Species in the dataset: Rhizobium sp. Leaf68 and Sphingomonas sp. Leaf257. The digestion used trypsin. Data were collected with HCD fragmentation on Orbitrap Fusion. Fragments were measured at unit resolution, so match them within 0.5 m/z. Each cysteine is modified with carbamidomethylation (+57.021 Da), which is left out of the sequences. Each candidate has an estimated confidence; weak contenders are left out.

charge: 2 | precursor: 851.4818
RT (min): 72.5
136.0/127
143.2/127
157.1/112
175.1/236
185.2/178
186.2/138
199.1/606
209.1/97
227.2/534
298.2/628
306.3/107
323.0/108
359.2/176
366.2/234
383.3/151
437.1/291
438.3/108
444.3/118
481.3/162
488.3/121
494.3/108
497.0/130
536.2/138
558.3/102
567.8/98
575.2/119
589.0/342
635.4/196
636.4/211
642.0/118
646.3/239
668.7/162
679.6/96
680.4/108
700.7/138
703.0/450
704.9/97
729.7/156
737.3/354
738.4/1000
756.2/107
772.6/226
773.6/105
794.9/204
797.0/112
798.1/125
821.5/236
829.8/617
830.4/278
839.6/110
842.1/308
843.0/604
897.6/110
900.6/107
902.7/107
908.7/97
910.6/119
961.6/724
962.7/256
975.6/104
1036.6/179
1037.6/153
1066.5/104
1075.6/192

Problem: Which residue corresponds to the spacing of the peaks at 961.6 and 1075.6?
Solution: The gap amounts to 114.0; the matching residue is asparagine (N) at residue mass 114.0.

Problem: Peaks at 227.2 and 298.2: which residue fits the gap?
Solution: The gap amounts to 71.0; the matching residue is alanine (A) at residue mass 71.0.

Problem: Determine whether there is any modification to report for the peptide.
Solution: None to report.

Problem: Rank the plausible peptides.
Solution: IIAIDTNPTKFELAR
Est. probability: 99%

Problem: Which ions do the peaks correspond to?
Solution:
m/z 157.1: y1-H2O
m/z 175.1: y1
m/z 199.1: a2
m/z 209.1: b2-H2O
m/z 227.2: b2
m/z 298.2: b3
m/z 359.2: y3
m/z 383.3: a4
m/z 481.3: y8++
m/z 488.3: y4
m/z 589.0: y10++
m/z 635.4: y5
m/z 646.3: y11++
m/z 703.0: y12++
m/z 738.4: y13++
m/z 821.5: b8-NH3
m/z 842.1: prec-H2O++
m/z 961.6: y8
m/z 962.7: y8 isotope
m/z 1075.6: y9